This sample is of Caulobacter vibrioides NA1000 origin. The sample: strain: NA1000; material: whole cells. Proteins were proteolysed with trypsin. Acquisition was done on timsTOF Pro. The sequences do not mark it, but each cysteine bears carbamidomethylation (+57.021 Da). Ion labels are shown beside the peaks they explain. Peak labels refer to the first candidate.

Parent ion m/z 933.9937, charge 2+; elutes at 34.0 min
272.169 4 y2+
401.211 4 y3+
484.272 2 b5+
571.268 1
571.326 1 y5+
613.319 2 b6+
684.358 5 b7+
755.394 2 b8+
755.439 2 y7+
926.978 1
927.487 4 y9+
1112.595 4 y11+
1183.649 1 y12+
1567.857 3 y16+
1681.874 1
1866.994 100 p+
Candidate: LADALEAAGKGDALAVEPR (prob. 99%)
Chemical formula: C80H135N23O28; Monoisotopic mass: 1865.9847 Da; Matched intensity: 98%; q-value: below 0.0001; Source protein: Bifunctional uridylyltransferase/uridylyl-removing enzyme (glnD, B8GWX0); Location: 801-819; Measured neutral mass: 1865.973 Da; Stretches of unproven order: L1-D3, A4-L5, G9-K10, G11-D12, A13-L14, A15-V16, P18-R19